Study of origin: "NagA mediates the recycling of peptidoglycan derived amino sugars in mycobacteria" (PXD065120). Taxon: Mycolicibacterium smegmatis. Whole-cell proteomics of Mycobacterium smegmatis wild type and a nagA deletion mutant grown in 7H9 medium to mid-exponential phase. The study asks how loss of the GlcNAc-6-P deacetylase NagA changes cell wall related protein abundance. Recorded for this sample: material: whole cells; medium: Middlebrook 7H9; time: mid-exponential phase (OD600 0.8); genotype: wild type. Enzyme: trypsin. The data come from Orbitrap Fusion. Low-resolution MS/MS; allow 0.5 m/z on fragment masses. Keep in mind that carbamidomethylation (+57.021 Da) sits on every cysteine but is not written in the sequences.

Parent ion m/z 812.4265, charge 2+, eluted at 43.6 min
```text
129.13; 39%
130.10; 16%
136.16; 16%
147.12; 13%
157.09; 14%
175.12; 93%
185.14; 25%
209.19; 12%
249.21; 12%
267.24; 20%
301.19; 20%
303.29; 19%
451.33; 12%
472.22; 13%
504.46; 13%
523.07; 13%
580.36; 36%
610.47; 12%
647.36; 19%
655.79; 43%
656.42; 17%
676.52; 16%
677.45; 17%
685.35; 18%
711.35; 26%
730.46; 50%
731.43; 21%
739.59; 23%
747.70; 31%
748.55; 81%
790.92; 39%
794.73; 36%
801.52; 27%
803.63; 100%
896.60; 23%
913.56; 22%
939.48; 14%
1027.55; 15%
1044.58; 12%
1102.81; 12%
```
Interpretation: LAEHEMPGLMALRR [99%]
Theoretical neutral mass: 1622.8385 Da
Mass error: -0.0 ppm
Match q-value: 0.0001
Source protein: Adenosylhomocysteinase (ahcY, A4ZHR8)
Precursor neutral mass: 1622.838 Da
Assigned peaks: 157.09 = y1-H2O or a2 | 175.12 = y1 | 185.14 = b2 | 451.33 = b4 | 523.07 = y9^2 | 580.36 = b5 | 655.79 = y11^2 | 711.35 = b6 | 803.63 = parent-H2O^2 | 896.60 = y8-NH3 | 913.56 = y8 | 1027.55 = y9-NH3 | 1044.58 = y9